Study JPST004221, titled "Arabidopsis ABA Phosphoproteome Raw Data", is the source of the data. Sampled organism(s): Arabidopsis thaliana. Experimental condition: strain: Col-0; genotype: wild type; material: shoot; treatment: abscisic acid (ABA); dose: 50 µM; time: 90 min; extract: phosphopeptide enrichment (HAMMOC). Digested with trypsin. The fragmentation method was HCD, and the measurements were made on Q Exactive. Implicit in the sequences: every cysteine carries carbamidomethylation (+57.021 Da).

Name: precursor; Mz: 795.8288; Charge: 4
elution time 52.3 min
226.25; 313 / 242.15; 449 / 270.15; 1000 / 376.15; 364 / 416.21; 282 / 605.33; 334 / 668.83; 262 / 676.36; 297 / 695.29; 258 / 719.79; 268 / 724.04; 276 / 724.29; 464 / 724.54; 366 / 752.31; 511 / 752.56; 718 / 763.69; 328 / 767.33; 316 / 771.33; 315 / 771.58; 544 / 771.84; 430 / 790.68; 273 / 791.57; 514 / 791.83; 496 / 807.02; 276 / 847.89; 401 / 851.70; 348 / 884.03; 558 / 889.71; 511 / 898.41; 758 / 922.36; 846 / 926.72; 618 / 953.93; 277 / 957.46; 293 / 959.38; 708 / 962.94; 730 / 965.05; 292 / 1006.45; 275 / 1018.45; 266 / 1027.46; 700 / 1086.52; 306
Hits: {"SSIQDDES[Phospho]NAEETDDQHLASDHATDITR": "75%", "SS[Phospho]IQDDESNAEETDDQHLASDHATDITR": "10%", "S[Phospho]SIQDDESNAEETDDQHLASDHATDITR": "5%"}
The fragments leave the site open.
Measured neutral mass: 3179.286 Da
Fragment matches (top candidate): y5 = 605.33, y6 = 676.36, y10 = 1086.52, y12++ = 668.83, y15++ = 847.89, y16++ = 898.41, y17++ = 962.94, y18++ = 1027.46, y23+++ = 884.03, y24+++ = 922.36, y25+++ = 965.05, y25++++ = 724.04, y26++++ = 752.31, b4 = 416.21, y17-H2O++ = 953.93, y18-H2O++ = 1018.45, b3-H2O = 270.15, parent-H3PO4++++ = 771.33, parent-NH3++++ = 791.57, int. IQ = 242.15, y25++++ isotope = 724.29, y25++++ 2nd isotope = 724.54, y26++++ isotope = 752.56, parent-H3PO4++++ isotope = 771.58, parent-H3PO4++++ 2nd isotope = 771.84, parent-NH3++++ isotope = 791.83